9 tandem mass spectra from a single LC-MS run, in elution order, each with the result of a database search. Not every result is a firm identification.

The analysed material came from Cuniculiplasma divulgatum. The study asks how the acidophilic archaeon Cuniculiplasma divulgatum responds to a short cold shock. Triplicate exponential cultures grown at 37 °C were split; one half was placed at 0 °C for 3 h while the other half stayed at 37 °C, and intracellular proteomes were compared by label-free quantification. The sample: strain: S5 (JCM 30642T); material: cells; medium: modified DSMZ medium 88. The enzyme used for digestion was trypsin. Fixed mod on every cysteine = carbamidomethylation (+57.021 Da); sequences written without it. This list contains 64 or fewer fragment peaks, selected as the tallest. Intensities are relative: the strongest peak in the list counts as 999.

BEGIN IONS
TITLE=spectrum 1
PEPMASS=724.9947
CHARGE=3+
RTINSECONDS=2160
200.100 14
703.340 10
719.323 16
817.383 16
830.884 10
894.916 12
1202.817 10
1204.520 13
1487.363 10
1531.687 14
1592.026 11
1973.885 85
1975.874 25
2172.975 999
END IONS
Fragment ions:
mz,ion
703.340,y6
817.383,y7 +N
1531.687,y13
894.916,y15²⁺ +EQ
1973.885,y17 +GQ
200.100,b2 +AQ
719.323,precursor-NH3³⁺
2172.975,precursor
Possible sequences:
  AQGQEQAEEEQKNAQEAER (confidence 90%)
Explained intensity: 94%

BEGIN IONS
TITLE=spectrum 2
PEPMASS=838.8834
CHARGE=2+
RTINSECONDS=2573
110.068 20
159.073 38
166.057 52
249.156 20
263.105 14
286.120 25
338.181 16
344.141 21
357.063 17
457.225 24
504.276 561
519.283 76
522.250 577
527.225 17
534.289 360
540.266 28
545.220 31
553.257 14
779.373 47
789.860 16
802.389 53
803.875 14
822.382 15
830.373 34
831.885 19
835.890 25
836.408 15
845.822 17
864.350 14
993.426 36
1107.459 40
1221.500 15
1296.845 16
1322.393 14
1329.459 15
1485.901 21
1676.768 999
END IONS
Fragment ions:
mz,ion
993.426,y9
1107.459,y10 +N
344.141,b3 +EDV
457.225,b4 +L
545.220,y10-H2O²⁺
830.373,precursor-NH3²⁺
1676.768,precursor
Possible sequences:
  EDVLLNNENTDSEGK (confidence 90%)
Explained intensity: 36%

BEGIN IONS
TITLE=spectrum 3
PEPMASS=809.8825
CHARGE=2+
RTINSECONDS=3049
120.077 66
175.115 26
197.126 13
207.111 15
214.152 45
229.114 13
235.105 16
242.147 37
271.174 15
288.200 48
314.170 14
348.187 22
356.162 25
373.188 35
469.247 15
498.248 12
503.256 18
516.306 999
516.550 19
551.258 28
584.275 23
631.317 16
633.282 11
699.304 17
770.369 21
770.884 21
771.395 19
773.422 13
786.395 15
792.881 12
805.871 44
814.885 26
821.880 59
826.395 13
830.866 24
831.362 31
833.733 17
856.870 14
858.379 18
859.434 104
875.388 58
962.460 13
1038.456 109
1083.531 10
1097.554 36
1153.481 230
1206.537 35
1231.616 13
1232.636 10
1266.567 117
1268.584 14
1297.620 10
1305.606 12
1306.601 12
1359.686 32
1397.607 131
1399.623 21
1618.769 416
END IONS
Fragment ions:
mz,ion
962.460,y9
1206.537,y11 +DE
1305.606,y12 +V
314.170,b3 +LAE
1618.769,precursor
1306.601,y12 13C
Possible sequences:
  LAEVDEDVCGELAAK (confidence 60%)

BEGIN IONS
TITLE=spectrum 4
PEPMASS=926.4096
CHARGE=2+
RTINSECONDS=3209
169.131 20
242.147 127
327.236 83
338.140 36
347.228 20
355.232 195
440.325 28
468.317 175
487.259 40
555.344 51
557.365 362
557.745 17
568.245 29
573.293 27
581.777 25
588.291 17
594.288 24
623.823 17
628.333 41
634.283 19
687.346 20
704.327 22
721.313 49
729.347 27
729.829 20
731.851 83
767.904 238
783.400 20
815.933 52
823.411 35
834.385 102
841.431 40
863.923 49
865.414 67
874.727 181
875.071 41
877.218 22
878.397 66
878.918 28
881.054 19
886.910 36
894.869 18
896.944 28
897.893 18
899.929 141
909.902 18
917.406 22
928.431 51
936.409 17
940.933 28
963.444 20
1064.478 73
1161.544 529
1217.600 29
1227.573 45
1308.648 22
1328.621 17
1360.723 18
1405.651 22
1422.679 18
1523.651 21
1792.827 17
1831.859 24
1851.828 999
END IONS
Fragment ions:
mz,ion
487.259,y5
687.346,y7 +EA
1064.478,y10 +DFD
1523.651,y14
917.406,precursor-H2O²⁺
1851.828,precursor
Possible sequences:
  SIQMNDVDFDEAPAGSR (confidence 90%)
Explained intensity: 25%

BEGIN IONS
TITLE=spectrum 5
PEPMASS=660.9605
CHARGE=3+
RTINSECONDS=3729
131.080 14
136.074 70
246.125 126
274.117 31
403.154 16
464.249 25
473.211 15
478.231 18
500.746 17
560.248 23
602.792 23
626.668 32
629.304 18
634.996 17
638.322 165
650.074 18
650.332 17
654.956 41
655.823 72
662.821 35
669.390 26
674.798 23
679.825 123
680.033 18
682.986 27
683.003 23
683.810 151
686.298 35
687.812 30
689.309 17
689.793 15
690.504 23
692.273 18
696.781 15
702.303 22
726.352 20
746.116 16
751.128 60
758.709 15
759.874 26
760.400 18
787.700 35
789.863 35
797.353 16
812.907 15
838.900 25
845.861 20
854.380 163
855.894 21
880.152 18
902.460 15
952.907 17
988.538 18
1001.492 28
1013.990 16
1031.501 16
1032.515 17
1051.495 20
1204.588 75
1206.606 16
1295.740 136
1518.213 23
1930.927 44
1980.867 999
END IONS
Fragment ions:
mz,ion
669.390,y5
1032.515,y8 +AYE
1204.588,y10 +GD
602.792,y10²⁺
789.863,y14²⁺
854.380,y15²⁺ +E
274.117,b2 +CI
845.861,y15-NH3²⁺
246.125,a2
654.956,precursor-H2O³⁺
1980.867,precursor
136.074,imm(Y)
Possible sequences:
  CIEGDAMGDAYEHILMR (confidence 90%)
Explained intensity: 49%

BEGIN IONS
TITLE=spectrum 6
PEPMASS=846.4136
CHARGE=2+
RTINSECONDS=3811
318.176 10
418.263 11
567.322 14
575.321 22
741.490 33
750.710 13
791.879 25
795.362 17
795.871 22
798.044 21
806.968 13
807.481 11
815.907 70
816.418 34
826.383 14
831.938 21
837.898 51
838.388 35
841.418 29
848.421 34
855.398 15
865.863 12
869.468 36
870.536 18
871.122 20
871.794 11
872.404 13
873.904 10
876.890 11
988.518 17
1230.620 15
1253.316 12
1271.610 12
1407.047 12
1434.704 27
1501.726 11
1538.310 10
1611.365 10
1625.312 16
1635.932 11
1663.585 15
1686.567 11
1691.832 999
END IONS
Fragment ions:
mz,ion
418.263,y4
741.490,y7 +PII
870.536,y8 +E
837.898,precursor-NH3²⁺
1691.832,precursor
Possible sequences:
  FGDGGCDIEPIIGLTK (confidence 60%)

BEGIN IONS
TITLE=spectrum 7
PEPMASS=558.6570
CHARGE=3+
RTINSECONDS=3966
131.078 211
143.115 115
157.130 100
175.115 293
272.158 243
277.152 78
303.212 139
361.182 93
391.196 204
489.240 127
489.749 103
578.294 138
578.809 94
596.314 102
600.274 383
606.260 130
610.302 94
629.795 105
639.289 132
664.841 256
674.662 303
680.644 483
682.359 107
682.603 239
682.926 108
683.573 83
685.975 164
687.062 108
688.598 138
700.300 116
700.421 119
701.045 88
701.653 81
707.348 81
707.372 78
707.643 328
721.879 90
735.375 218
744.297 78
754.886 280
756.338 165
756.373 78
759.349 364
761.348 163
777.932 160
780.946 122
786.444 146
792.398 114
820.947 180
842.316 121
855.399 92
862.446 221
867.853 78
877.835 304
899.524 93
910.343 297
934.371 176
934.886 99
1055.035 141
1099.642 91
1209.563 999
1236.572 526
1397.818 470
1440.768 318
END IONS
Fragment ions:
mz,ion
303.212,y2 +KR
786.444,y7
899.524,y8 +I
1099.642,y10 +SL
1397.818,y13 +NAI
780.946,y14²⁺ +Y
277.152,b2 +IY
391.196,b3 +N
Possible sequences:
  IYNAISLISALPDKR (confidence 90%)
Explained intensity: 11%

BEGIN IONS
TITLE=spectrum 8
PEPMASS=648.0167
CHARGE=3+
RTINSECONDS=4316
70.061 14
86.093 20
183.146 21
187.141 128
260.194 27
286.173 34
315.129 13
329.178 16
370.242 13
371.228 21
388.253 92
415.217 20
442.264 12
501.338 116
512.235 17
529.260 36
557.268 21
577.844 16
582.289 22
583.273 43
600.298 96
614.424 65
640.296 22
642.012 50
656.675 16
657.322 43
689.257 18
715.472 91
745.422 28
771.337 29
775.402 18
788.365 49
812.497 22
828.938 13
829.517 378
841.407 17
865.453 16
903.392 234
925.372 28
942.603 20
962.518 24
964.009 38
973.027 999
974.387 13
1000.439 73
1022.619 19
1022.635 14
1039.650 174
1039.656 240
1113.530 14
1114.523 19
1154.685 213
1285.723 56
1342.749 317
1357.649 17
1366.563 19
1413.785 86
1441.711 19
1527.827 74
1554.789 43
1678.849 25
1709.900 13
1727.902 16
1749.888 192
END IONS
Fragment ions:
mz,ion
260.194,y2 +LK
388.253,y3 +Q
501.338,y4 +I
614.424,y5 +L
715.472,y6 +T
829.517,y7 +N
942.603,y8 +I
1039.650,y9 +P
1154.685,y10 +D
577.844,y10²⁺
1285.723,y11 +M
1342.749,y12 +G
1413.785,y13 +A
1527.827,y14 +N
828.938,y15²⁺ +E
1727.902,y16 +A
286.173,b3 +TLA
415.217,b4 +E
529.260,b5 +N
600.298,b6 +A
657.322,b7 +G
788.365,b8 +M
903.392,b9 +D
1000.439,b10 +P
1113.530,b11 +I
1441.711,b14 +NTL
1554.789,b15 +I
371.228,y3-NH3
812.497,y7-NH3
1022.619,y9-NH3
1709.900,y16-H2O
512.235,b5-NH3
582.289,b6-H2O
583.273,b6-NH3
640.296,b7-NH3
771.337,b8-NH3
187.141,a2
642.012,precursor-H2O³⁺
315.129,internal AEN
442.264,internal INTL
Possible sequences:
  TLAENAGMDPINTLIQLK (confidence 99%)
Explained intensity: 61%

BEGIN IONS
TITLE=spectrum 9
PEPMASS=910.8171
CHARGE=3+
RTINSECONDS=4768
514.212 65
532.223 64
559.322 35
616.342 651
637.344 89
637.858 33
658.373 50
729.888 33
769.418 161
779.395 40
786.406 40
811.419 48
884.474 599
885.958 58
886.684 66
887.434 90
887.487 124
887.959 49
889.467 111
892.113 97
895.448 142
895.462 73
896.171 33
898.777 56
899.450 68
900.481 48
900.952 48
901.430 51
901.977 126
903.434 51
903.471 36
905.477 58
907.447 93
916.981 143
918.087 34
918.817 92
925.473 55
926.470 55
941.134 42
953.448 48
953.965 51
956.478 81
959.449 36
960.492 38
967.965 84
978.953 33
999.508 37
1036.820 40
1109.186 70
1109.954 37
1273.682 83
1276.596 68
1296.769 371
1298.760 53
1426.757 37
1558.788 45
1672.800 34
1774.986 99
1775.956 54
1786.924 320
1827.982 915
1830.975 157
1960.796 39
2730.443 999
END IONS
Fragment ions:
mz,ion
900.481,y8
1273.682,y11 +PYL
637.344,y11²⁺
1830.975,b16
2730.443,precursor
Possible sequences:
  IELSTTLETEINLPYLTVVNNEPK (confidence 60%)